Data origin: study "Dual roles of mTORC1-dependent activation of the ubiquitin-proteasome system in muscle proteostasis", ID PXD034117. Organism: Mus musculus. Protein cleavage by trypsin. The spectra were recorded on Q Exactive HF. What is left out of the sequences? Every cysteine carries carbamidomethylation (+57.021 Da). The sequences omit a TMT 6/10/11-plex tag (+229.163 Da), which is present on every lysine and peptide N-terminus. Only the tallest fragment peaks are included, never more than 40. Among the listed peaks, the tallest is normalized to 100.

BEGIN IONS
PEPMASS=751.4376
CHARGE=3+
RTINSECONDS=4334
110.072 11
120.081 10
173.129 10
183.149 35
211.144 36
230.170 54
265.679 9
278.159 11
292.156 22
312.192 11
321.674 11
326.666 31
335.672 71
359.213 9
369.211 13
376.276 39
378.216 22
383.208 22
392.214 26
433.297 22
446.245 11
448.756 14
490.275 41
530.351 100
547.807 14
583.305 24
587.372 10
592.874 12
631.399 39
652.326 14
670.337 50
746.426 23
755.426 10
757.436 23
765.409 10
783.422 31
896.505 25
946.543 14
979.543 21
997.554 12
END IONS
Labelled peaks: y1 376.276, y2 433.297, y3 530.351, y3²⁺ 265.679, y4 631.399, y5 746.426, y7 946.543, b1 359.213, b2 446.245, b3 583.305, b3²⁺ 292.156, b4 670.337, b4²⁺ 335.672, b5 783.422, b5²⁺ 392.214, b6 896.505, b6²⁺ 448.756, b7 997.554, b8²⁺ 547.807, b4-H2O 652.326, b4-H2O²⁺ 326.666, b5-H2O 765.409, b5-H2O²⁺ 383.208, b7-H2O 979.543, b7-H2O²⁺ 490.275, a5 755.426, int(PL-CO) 183.149, int(PL) 211.144, int(LTP) 312.192, imm(H) 110.072, tag ion 230.170
Candidates, best first:
1. ESHSILTPLVSLDTPGK, very high, 99%
Chemical formula: C95[13C]8H172N22[15N]2O31
Theoretical neutral mass: 2251.2829 Da
Bonds covered: 14 of 16
Source protein: Glyoxalase domain-containing protein 4 (Glod4, Q9CPV4)
Organism: Mus musculus
Precursor neutral mass: 2251.291 Da
Order not shown by the fragments: L9-V10, S11-L12